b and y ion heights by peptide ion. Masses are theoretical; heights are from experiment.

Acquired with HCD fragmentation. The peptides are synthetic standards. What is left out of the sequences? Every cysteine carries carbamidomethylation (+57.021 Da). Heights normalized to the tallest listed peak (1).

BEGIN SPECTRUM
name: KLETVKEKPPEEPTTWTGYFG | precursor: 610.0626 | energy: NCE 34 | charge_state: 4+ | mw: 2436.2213
mass,RelativeIntensity,Ion
223.108,1.000,y2
854.462,0.442,b15^2
1026.536,0.221,b18^2
704.888,0.160,b12^2
947.501,0.141,b16^2
571.345,0.139,b5
828.483,0.110,b7
803.938,0.106,b14^2
371.229,0.096,b3
956.578,0.089,b8
536.294,0.079,b14^3
242.186,0.077,b2
569.977,0.068,b15^3
478.792,0.056,b8^2
699.440,0.048,b6
472.277,0.044,b4
END SPECTRUM

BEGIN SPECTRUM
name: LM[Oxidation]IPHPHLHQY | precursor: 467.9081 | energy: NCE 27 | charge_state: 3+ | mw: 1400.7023
mass,RelativeIntensity,Ion
182.081,1.000,y1
514.757,0.685,y8^2
644.816,0.676,y10^2
571.299,0.615,y9^2
794.394,0.472,y6
397.701,0.443,y6^2
261.127,0.441,b2
466.230,0.248,y7^2
310.140,0.142,y2
374.211,0.116,b3
1028.506,0.115,y8
697.342,0.103,y5
560.283,0.095,y4
546.792,0.089,b9^2
608.323,0.088,b5
447.199,0.082,y3
610.821,0.058,b10^2
955.518,0.055,b8
304.665,0.049,b5^2
931.453,0.044,y7
842.434,0.042,b7
END SPECTRUM

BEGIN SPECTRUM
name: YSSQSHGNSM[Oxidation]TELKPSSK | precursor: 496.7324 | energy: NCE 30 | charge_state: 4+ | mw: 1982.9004
mass,RelativeIntensity,Ion
607.620,1.000,y17^3
578.609,0.580,y16^3
418.230,0.279,y4
251.103,0.147,b2
659.409,0.124,y6
759.865,0.115,y14^2
647.819,0.114,y12^2
889.499,0.084,y8
546.325,0.084,y5
716.348,0.083,y13^2
147.113,0.068,y1
506.912,0.067,y14^3
788.451,0.051,y7
562.287,0.049,y10^2
330.208,0.044,y6^2
549.598,0.040,y15^3
445.253,0.031,y8^2
619.308,0.031,y11^2
234.145,0.027,y2
477.901,0.025,y13^3
394.729,0.016,y7^2
END SPECTRUM

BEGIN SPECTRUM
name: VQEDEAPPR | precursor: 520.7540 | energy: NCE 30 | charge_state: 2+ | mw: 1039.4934
mass,RelativeIntensity,Ion
813.374,1.000,y7
228.134,0.444,b2
369.224,0.399,y3
684.331,0.289,y6
175.119,0.207,y1
440.262,0.179,y4
569.304,0.161,y5
471.220,0.091,y8^2
472.204,0.068,b4
357.177,0.067,b3
272.172,0.063,y2
941.432,0.047,y8
END SPECTRUM

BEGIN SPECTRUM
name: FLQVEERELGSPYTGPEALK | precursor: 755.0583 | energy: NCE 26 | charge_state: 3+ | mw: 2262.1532
mass,RelativeIntensity,Ion
746.372,1.000,b6
1002.008,0.876,y18^2
488.261,0.693,y9^2
937.978,0.690,y17^2
975.515,0.514,y9
261.160,0.461,b2
888.444,0.437,y16^2
1288.653,0.358,b11
715.398,0.310,y7
389.218,0.270,b3
147.113,0.221,y1
1031.516,0.207,b8
1119.568,0.161,y11
1058.550,0.094,y19^2
644.830,0.088,b11^2
601.314,0.087,b10^2
614.351,0.084,y6
878.462,0.078,y8
823.923,0.075,y15^2
774.888,0.068,b13^2
516.261,0.057,b8^2
260.197,0.048,y2
END SPECTRUM

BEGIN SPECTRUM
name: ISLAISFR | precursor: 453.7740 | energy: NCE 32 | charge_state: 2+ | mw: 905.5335
mass,RelativeIntensity,Ion
793.457,1.000,y7
593.341,0.838,y5
706.425,0.699,y6
522.303,0.500,y4
201.123,0.338,b2
409.219,0.265,y3
175.119,0.131,y1
385.245,0.052,b4
314.207,0.041,b3
322.187,0.040,y2
261.655,0.015,y4^2
353.716,0.009,y6^2
END SPECTRUM

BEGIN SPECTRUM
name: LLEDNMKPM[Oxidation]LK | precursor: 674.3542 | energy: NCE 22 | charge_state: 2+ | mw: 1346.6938
mass,RelativeIntensity,Ion
561.270,1.000,y9^2
504.285,0.769,y4
617.812,0.527,y10^2
227.175,0.491,b2
1121.533,0.430,y9
992.490,0.309,y8
496.749,0.254,y8^2
632.380,0.221,y5
716.328,0.212,b6
844.423,0.205,b7
877.463,0.191,y7
147.113,0.161,y1
471.242,0.143,b8^2
471.245,0.143,b4
356.218,0.128,b3
1201.596,0.111,b10
763.420,0.102,y6
585.288,0.093,b5
439.235,0.052,y7^2
260.197,0.052,y2
1088.511,0.037,b9
END SPECTRUM